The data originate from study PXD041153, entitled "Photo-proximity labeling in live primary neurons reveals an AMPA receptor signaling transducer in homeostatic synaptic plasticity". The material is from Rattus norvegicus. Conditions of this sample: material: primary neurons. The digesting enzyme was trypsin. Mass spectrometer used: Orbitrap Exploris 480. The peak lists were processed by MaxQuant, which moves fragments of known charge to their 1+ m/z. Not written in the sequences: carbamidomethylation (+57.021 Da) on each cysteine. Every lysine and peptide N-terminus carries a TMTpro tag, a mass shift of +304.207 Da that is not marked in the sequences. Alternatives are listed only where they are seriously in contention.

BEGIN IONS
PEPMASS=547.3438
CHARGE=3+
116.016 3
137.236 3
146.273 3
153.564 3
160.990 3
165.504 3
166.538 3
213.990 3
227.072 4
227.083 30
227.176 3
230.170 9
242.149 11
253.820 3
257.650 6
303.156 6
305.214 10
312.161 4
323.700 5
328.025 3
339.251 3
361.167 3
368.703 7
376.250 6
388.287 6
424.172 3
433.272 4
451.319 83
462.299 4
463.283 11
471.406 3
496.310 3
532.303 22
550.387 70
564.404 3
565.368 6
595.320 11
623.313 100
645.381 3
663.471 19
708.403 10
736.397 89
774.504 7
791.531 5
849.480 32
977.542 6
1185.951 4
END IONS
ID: ASCILQLVK (90%)
Formula: C61[13C]14H132N14[15N]4O19S
Monoisotopic mass: 1638.9988 Da
Error: +6.6 ppm
Explained intensity: 74%
Backbone bonds with an ion: 8 of 8
Observed mass: 1639.010 Da
Residues the ladder does not order: none
What each peak is: internal IL 227.176, internal LQ 242.149, tag ion 305.214, b1 376.250, y1 451.319, b2 463.283, y2 550.387, a3 595.320, b3 623.313, y3 663.471, a4 708.403, b4 736.397, y4-NH3 774.504, y4 791.531, b5 849.480, b6 977.542